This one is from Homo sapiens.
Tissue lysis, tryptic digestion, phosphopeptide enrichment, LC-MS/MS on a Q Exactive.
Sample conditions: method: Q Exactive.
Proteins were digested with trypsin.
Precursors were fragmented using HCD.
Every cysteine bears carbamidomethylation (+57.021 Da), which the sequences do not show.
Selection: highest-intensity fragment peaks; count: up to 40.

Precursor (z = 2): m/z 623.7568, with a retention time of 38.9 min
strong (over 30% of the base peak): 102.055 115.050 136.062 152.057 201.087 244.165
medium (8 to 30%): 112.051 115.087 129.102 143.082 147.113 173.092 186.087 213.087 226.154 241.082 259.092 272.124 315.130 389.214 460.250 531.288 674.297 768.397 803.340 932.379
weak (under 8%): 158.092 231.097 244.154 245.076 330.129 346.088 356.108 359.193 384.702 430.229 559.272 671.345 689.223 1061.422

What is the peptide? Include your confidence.
1) [Carbamyl]-AAEEEDEADPK (99%)

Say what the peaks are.
immonium E 102.06
b1 115.05
y1-H2O 129.10
y1 147.11
a2 158.09
b2 186.09
y2-H2O 226.15
y2 244.17
b3 315.13
AEE internal 330.13
y3 359.19
y4 430.23
y5 559.27
y6 674.30
y7 803.34
y8 932.38
y9 1061.42

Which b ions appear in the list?
b1, b2 and b3.

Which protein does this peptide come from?
Parathymosin (PTMS, P20962), residues 82 to 92.

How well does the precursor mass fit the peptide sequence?
Using the theoretical m/z of 623.7571, one obtains an error of -0.5 ppm.